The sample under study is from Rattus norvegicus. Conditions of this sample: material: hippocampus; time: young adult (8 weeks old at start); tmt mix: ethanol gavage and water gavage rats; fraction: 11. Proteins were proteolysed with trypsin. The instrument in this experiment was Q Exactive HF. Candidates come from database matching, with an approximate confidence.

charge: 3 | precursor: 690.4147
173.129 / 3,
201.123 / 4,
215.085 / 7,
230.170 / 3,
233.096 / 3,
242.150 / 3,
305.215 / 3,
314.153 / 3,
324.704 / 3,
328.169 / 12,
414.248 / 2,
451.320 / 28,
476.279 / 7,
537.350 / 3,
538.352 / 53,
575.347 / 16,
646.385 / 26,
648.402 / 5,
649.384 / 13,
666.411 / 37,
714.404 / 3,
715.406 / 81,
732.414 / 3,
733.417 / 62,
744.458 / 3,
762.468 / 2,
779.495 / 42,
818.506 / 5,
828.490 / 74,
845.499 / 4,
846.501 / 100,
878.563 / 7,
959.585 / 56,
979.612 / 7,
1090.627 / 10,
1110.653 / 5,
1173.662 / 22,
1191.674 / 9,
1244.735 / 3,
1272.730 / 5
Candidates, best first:
1) [TMTpro]-GNVASLIMTVLQSK[TMTpro], 0.99
Share of listed intensity explained: 95%
Cleavages seen: 12 of 13
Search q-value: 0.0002
Neutral mass: 2068.222 Da
Assigned peaks: 846.501: b6, 715.406: b5-H2O, 828.490: b6-H2O, 733.417: b5, 959.585: b7, 538.352: y2, 779.495: y4, 666.411: y3, 451.320: y1, 646.385: b4, 1173.662: b9-H2O, 575.347: b3, 649.384: y3-NH3, 1090.627: b8, 1191.674: b9, 878.563: y5, 215.085: internal-MT-H2O, 979.612: y6, 476.279: b2, 648.402: y3-H2O, 818.506: a6, 1272.730: b10-H2O, 1110.653: y7, 845.499: y13-H2O++, 201.123: internal-SL, 173.129: internal-SL-CO, 324.704: y3-H2O++, 305.215: tag ion, 242.150: internal-LQ, 233.096: internal-MT, 762.468: y4-NH3